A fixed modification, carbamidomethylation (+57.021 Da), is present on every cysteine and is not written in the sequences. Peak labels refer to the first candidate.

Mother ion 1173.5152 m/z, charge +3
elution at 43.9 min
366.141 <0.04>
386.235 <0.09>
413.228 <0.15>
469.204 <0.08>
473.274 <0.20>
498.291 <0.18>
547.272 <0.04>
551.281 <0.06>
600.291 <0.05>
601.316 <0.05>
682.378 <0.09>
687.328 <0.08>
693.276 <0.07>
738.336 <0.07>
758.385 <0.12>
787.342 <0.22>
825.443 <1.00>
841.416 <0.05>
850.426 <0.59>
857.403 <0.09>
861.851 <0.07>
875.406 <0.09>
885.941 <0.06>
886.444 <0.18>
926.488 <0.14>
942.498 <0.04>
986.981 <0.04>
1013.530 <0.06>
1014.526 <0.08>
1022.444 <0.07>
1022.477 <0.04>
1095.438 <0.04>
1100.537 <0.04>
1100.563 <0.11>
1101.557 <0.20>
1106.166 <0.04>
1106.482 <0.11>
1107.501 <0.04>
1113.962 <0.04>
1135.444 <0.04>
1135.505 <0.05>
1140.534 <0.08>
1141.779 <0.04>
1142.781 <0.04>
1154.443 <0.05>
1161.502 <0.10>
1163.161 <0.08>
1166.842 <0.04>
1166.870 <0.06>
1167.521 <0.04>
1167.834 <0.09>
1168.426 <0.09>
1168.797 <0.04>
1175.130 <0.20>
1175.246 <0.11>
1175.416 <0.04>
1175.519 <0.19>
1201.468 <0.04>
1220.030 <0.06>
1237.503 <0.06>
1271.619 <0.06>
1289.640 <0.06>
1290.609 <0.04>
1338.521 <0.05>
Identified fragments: 386.235: y4, 473.274: y5, 825.443: y9, 413.228: y9^2+, 926.488: y10, 1013.530: y11, 1100.563: y12, 758.385: y17^2+, 850.426: y19^2+, 885.941: y20^2+, 498.291: b5, 682.378: b7, 841.416: y19-18^2+, 1167.521: precursor-18^3+, 1167.834: precursor-17^3+
Suggested sequence: VGIVEPSSATS[Phospho]GDS[Phospho]DDAAPSGSGTLSSTPPSASPAAK
Confidence in the match: less likely
Other contenders: VGIVEPSS[Phospho]ATS[Phospho]GDSDDAAPSGSGTLSSTPPSASPAAK (less likely); VGIVEPSS[Phospho]ATSGDS[Phospho]DDAAPSGSGTLSSTPPSASPAAK (less likely); VGIVEPSSAT[Phospho]SGDS[Phospho]DDAAPSGSGTLSSTPPSASPAAK (less likely)

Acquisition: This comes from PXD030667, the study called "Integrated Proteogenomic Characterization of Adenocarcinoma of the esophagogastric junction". Sample: Homo sapiens. Enzyme: trypsin. MS instrument: autoflex.